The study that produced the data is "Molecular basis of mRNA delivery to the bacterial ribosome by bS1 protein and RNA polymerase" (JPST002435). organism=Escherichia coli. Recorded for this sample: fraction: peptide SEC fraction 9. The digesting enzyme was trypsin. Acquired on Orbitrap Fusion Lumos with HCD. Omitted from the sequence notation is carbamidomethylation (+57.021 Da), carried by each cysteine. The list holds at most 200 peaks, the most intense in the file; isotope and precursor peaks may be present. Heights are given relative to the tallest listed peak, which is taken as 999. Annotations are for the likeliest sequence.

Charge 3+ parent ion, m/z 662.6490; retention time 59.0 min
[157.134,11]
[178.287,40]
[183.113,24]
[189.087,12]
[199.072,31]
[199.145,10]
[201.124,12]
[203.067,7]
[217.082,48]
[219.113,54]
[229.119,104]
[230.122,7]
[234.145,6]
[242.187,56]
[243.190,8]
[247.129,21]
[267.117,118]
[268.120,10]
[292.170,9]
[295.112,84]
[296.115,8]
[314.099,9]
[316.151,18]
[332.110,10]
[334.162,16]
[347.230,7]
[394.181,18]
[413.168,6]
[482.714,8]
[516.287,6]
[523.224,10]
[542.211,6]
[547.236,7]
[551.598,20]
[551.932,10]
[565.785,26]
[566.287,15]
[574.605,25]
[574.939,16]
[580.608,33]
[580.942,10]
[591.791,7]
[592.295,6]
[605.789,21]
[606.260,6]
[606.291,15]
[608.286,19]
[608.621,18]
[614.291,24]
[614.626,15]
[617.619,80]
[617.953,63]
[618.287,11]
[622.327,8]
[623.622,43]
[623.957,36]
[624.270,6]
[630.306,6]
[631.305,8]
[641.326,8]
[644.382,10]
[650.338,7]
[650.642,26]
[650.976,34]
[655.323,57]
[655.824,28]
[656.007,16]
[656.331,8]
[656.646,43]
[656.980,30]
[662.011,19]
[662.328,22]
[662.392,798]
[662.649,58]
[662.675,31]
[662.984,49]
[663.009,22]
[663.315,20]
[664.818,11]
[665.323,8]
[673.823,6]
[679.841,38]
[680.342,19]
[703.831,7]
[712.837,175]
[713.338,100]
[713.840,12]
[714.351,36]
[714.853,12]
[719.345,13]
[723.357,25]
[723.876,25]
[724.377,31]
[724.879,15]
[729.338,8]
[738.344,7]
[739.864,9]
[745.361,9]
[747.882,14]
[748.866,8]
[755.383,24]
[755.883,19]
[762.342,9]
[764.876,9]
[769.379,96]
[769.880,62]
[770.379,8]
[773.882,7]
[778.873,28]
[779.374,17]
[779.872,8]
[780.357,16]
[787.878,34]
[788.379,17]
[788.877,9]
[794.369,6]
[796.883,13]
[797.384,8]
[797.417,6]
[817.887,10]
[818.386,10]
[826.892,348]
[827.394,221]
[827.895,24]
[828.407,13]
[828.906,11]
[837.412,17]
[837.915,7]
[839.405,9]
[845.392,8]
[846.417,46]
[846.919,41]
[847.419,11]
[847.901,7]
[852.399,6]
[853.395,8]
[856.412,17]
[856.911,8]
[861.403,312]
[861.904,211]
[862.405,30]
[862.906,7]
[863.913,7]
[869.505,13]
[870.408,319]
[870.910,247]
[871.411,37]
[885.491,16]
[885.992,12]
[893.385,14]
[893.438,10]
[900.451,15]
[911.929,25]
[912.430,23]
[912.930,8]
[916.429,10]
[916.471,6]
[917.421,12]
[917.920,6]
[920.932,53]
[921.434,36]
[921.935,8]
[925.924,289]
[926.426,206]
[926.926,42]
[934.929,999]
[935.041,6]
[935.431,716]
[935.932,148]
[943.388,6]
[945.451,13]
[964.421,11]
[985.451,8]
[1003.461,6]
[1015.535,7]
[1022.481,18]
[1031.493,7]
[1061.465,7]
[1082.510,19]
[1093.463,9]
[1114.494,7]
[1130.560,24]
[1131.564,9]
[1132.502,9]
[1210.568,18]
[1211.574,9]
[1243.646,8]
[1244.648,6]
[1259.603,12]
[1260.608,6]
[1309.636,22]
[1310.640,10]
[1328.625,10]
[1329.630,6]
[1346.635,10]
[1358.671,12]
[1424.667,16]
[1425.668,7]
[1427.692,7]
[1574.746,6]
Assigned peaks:
- 247.129: y2
- 334.162: y3
- 796.883: y14^2+
- 846.417: y15^2+
- 911.929: y16^2+
- 295.112: b2
- 394.181: b3
- 523.224: b4
- 624.270: b5
- 945.451: b8
- 1082.510: b9
- 1210.568: b10
- 605.789: b10^2+
- 1309.636: b11
- 655.323: b11^2+
- 1424.667: b12
- 712.837: b12^2+
- 769.379: b13^2+
- 826.892: b14^2+
- 870.408: b15^2+
- 934.929: b16^2+
- 229.119: y2-H2O
- 316.151: y3-H2O
- 723.357: y13-H2O^2+
- 1574.746: y14-H2O
- 787.878: y14-H2O^2+
- 837.412: y15-H2O^2+
- 606.260: b5-H2O
- 719.345: b6-H2O
- 703.831: b12-H2O^2+
- 817.887: b14-H2O^2+
- 861.403: b15-H2O^2+
- 925.924: b16-H2O^2+
- 267.117: a2
- 656.646: precursor-H2O^3+
- 662.649: precursor^3+
- 189.087: int. SE-CO
- 199.072: int. SE-H2O
- 203.067: int. DS
- 217.082: int. SE
- 314.099: int. DSE-H2O
- 332.110: int. DSE
- 230.122: y2-H2O isotope
- 268.120: a2 isotope
- 296.115: b2 isotope
- 606.291: b10^2+ isotope
- 655.824: b11^2+ isotope
- 656.331: b11^2+ 2nd isotope
- 656.980: precursor-H2O^3+ isotope
- 662.984: precursor^3+ isotope
- 663.315: precursor^3+ 2nd isotope
- 713.338: b12^2+ isotope
- 713.840: b12^2+ 2nd isotope
- 769.880: b13^2+ isotope
- 770.379: b13^2+ 2nd isotope
- 788.379: y14-H2O^2+ isotope
- 788.877: y14-H2O^2+ 2nd isotope
- 797.384: y14^2+ isotope
- 818.386: b14-H2O^2+ isotope
- 827.394: b14^2+ isotope
- 827.895: b14^2+ 2nd isotope
- 837.915: y15-H2O^2+ isotope
- 846.919: y15^2+ isotope
- 847.419: y15^2+ 2nd isotope
- 861.904: b15-H2O^2+ isotope
- 862.405: b15-H2O^2+ 2nd isotope
- 862.906: b15-H2O^2+ 3rd isotope
- 870.910: b15^2+ isotope
- 871.411: b15^2+ 2nd isotope
- 912.430: y16^2+ isotope
- 912.930: y16^2+ 2nd isotope
- 926.426: b16-H2O^2+ isotope
- 926.926: b16-H2O^2+ 2nd isotope
- 935.431: b16^2+ isotope
- 935.932: b16^2+ 2nd isotope
- 1211.574: b10 isotope
- 1310.640: b11 isotope
- 1425.668: b12 isotope
Sequence: YMVETIAHHQVDIDSEV - high, 99%
Mods: none
Calculated mass: 1984.9200 Da
Share of listed intensity explained: 69%
Cleavages seen: 14 of 16
Measured neutral mass: 1984.925 Da
Stretches of unproven order: I6-H8